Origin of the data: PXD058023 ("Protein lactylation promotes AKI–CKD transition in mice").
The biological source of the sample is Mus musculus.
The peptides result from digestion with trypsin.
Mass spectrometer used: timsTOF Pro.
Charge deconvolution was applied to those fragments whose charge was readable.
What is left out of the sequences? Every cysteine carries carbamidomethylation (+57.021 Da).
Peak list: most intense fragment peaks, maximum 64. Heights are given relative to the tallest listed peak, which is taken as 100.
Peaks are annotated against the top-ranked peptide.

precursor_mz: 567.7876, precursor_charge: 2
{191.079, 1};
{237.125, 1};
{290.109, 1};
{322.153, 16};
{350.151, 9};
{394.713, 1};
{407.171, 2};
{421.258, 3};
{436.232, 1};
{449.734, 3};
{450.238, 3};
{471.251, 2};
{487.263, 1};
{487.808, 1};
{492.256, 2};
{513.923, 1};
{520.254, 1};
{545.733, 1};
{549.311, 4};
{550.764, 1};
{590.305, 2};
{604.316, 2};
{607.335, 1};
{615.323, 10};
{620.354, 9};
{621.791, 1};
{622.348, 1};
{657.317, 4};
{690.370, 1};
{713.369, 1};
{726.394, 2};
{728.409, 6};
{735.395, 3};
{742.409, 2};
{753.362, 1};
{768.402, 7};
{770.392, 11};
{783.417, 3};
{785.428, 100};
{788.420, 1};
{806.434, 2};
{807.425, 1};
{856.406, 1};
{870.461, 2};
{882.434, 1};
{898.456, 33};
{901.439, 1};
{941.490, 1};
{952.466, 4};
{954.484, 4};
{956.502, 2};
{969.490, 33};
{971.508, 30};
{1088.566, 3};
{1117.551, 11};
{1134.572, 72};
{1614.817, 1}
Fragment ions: 237.13 y2, 322.15 a2, 350.15 b2, 407.17 b3, 421.26 internal-GIHL, 449.73 b7(2+), 450.24 b7(2+) iso1, 520.25 b4, 615.32 y5, 657.32 b5, 728.41 y6, 768.40 y7-17, 770.39 b6, 785.43 y7, 870.46 a7, 898.46 b7, 952.47 b8-17, 954.48 y8-17, 969.49 b8, 971.51 y8, 1134.57 parent
Best hit: YWGIHLQAF (very strong, 99%)
Modified residues: none; Formula: C57H75N13O12; Calculated mass: 1133.5658 Da; Error: -4.6 ppm; Matched intensity: 83%; Source protein: Lysosome-associated membrane glycoprotein 2 (Lamp2, P17047); Measured neutral mass: 1133.561 Da